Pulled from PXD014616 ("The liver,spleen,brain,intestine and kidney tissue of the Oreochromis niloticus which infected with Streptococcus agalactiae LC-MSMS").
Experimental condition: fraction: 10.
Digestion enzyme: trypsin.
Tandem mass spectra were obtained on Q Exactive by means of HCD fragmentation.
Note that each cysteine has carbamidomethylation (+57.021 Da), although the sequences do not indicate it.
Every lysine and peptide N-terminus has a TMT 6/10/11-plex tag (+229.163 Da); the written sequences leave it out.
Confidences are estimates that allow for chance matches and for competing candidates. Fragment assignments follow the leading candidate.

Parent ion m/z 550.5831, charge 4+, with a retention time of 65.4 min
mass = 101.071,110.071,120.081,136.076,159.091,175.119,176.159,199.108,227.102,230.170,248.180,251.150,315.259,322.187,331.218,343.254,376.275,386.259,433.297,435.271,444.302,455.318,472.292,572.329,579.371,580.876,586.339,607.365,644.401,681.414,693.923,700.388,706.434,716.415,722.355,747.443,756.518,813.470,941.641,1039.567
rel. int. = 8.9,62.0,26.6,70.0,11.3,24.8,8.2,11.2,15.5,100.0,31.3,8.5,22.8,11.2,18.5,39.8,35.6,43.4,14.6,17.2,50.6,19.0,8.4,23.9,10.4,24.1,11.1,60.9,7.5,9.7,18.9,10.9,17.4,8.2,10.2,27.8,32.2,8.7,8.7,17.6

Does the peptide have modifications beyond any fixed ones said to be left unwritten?
No.

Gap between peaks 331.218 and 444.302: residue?
The gap equals 113.084 and corresponds to leucine or isoleucine (L/I), which has a residue mass of 113.084.

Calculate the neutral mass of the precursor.
Multiplying (m/z − 1.00728) by 4 gives a neutral mass of 2198.303 Da.

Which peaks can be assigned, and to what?
175.119 y1 +R; 322.187 y2 +F; 435.271 y3 +L; 572.329 y4 +H; 700.388 y5 +Q; 813.470 y6 +I; 1039.567 y8 +PE; 747.443 y10^2+ +PK; 331.218 b1 +T; 444.302 b2 +L; 607.365 b3 +Y; 706.434 b4 +V; 580.876 b6^2+ +PK; 693.923 b8^2+ +PE; 579.371 a3; 199.108 int PE-28; 227.102 int PE; 251.150 int HL; 455.318 int PK; 681.414 int PKPE; 101.071 Q immonium; 110.071 H immonium; 120.081 F immonium; 136.076 Y immonium; 230.170 tag ion

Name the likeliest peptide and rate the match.
TLYVPKPEIQHLFR
Confidence: 99%

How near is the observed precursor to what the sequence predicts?
The expected m/z is 550.5818, making the error +2.3 ppm.

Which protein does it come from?
Dolichyl-diphosphooligosaccharide--protein glycosyltransferase subunit 2 (RPN2, A0A669BH19), residues 525 to 538.

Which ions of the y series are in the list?
y1, y2, y3, y4, y5, y6, y8 and y10.